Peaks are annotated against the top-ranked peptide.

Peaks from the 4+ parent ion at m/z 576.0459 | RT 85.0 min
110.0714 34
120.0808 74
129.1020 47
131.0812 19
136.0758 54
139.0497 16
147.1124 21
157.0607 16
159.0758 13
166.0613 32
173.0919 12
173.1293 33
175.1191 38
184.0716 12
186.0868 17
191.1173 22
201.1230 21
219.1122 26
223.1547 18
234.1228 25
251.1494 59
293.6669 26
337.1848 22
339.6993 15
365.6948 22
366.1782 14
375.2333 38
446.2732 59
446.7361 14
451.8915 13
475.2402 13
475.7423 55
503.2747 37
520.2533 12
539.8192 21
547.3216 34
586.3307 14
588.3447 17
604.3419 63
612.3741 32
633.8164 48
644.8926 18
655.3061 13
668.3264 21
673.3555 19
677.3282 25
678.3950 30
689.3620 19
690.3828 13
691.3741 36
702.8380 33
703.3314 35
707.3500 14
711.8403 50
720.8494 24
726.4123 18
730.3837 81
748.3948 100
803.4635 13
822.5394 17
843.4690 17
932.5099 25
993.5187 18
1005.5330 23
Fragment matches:
| m/z | ion |
|---|---|
| 175.1191 | y1 +R |
| 375.2333 | y3 +SL |
| 446.2732 | y4 +A |
| 547.3216 | y5 +T |
| 604.3419 | y6 +G |
| 691.3741 | y7 +S |
| 748.3948 | y8 +G |
| 251.1494 | b2 +IH |
| 366.1782 | b3 +D |
| 446.7361 | b7++ |
| 503.2747 | b8++ +L |
| 633.8164 | b10++ +M[+15.9949]N |
| 677.3282 | b11++ +S |
| 451.8915 | b11+++ |
| 720.8494 | b12++ +S |
| 586.3307 | y6-H2O |
| 293.6669 | y6-H2O++ |
| 337.1848 | y7-H2O++ |
| 730.3837 | y8-H2O |
| 365.6948 | y8-H2O++ |
| 843.4690 | y9-H2O |
| 668.3264 | b11-H2O++ |
| 711.8403 | b12-H2O++ |
| 223.1547 | a2 |
| 131.0812 | int GT-CO |
| 159.0758 | int GT |
| 173.0919 | int TA |
| 173.1293 | int SL-CO |
| 201.1230 | int SL |
| 110.0714 | Imm-H |
Candidate peptides:
1. IHDLREQLM[+15.9949]NSSLGSGTASLR (confident, 99%)
PTMs: oxidation on M9
Elemental formula: C94H161N31O34S
Theoretical neutral mass: 2300.1543 Da
Error: +0.1 ppm
Share of listed intensity explained: 55%
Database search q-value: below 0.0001
Protein's organism: Mus musculus

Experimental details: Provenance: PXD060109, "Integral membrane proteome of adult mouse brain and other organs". Sample: Mus musculus. Sample details: genotype: wild type; material: forebrain; extract: integral membrane fraction (carbonate-extracted); time: adult. Cleaved with trypsin.